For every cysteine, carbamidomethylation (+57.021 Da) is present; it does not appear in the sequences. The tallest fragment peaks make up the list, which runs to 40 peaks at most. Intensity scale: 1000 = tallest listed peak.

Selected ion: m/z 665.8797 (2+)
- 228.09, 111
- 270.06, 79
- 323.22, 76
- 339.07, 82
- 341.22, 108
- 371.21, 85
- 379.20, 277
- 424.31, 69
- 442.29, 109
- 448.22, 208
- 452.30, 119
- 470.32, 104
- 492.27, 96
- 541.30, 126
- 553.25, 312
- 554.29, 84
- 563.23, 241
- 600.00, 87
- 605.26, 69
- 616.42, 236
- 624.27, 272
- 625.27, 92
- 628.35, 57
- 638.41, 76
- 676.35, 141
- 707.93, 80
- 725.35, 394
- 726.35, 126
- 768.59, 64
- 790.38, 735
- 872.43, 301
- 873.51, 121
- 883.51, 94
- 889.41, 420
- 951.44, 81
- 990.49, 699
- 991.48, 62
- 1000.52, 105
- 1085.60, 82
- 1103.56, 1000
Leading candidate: VKLTVNLDCIR
Confidence: 99%
Theoretical neutral mass: 1329.7439 Da; Error: +0.7 ppm; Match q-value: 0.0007; Precursor neutral mass: 1329.745 Da
Fragment ions: 1103.56 y9 | 790.38 y6 | 990.49 y8 | 889.41 y7 | 872.43 y7-17 | 563.23 y4 | 616.42 y10^2+ | 448.22 y3 | 676.35 y5 | 541.30 b5 | 873.51 y7-17 13C | 228.09 b2 | 442.29 b4 | 341.22 b3 | 883.51 b8 | 1085.60 y9-18 | 270.06 y2-18 | 638.41 b6-17 | 323.22 b3-18 | 424.31 b4-18 | 768.59 b7 | 991.48 y8 13C

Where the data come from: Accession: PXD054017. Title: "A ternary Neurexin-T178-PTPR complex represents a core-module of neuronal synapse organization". Organisms in this study: Mus musculus and Rattus norvegicus. Recorded for this sample: material: brain membrane fraction; treatment: affinity purification with anti-NRX1-3; method: Orbitrap Elite, CID top10. Protease used: trypsin. Fragment tolerance: 0.5 m/z.